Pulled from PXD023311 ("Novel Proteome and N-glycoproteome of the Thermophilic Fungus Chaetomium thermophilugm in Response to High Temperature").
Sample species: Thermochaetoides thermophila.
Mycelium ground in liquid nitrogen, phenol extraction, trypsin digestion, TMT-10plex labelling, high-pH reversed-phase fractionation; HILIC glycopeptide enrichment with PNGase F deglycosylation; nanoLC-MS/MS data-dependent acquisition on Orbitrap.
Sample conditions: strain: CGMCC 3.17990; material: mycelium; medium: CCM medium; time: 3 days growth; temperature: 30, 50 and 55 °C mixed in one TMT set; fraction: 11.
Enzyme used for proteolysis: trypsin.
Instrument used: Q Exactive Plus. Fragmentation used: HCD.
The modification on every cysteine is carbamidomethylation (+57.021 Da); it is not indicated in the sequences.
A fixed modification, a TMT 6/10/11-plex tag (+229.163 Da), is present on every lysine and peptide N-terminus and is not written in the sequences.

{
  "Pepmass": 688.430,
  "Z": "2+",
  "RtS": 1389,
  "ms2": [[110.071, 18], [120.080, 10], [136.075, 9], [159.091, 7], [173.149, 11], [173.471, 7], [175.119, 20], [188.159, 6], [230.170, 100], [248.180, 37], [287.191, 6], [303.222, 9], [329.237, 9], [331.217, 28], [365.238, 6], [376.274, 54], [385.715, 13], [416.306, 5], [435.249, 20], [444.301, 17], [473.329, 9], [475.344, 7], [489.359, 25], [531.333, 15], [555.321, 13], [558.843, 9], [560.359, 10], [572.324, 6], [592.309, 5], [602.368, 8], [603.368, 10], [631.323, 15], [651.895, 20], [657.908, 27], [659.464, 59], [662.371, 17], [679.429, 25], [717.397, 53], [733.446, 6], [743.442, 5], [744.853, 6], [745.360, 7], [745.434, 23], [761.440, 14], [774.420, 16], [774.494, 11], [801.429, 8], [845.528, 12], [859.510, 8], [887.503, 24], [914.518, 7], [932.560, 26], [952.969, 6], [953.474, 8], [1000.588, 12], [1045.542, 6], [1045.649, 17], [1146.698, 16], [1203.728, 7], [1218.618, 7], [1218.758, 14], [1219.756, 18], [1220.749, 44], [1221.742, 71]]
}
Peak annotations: whole tag (230.170); a1 (303.222); b1 (331.217); y1 (376.274); a2 (416.306); b2 (444.301); y2 (489.359); b3 (531.333); b4 (602.368); y4 (659.464); parent-H2O^2 (679.429); b5 (717.397); b6 (774.420); y5 (774.494); y6 (845.528); a7 (859.510); b7 (887.503); y7 (932.560); b8 (1000.588); y8 (1045.649)
First choice: TLSADGILK
Probability: 99%
Mods: only the fixed ones; Molecular formula: C56[13C]8H112N12[15N]2O18; Backbone bonds with an ion: 8 of 8; Species: Chaetomium thermophilum